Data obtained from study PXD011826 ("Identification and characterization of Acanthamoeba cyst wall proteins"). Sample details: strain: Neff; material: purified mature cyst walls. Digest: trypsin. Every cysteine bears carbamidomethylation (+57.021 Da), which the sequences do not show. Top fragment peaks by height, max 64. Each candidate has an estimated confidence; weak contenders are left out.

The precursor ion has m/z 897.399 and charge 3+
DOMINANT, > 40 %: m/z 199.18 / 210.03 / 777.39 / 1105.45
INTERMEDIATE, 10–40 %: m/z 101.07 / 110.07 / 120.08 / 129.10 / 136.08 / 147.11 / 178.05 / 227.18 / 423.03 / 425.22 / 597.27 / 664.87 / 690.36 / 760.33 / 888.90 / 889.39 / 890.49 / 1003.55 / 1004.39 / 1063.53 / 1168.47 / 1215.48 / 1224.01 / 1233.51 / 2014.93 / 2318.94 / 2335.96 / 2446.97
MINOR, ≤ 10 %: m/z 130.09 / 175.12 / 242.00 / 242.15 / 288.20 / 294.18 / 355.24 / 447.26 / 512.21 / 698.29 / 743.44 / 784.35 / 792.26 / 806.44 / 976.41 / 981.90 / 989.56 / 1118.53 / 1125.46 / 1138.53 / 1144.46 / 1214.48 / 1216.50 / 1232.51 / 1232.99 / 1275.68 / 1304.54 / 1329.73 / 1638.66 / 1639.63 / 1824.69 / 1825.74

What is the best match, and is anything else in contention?
ILQSTDAHWGYNAQTDEYGDMFK - confident, 99%

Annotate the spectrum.
101.07 is immonium Q; 110.07 is immonium H; 120.08 is immonium F; 129.10 is y1-H2O; 130.09 is y1-NH3; 136.08 is immonium Y; 147.11 is y1; 199.18 is a2; 227.18 is b2; 242.15 is internal LQ; 294.18 is y2; 355.24 is b3; 425.22 is y3; 597.27 is y5; 760.33 is y6; 889.39 is y7; 1004.39 is y8; 1105.45 is y9; 1168.47 is y20(2+); 1215.48 is y10-H2O; 1216.50 is y10-NH3; 1224.01 is y21-NH3(2+); 1232.51 is y21(2+); 1233.51 is y10; 1304.54 is y11; 1638.66 is y14; 2318.94 is y20-NH3; 2335.96 is y20; 2446.97 is y21-NH3

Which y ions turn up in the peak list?
y1, y2, y3, y5, y6, y7, y8, y9, y10, y11, y14, y20 and y21.

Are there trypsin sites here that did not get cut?
Count: 0.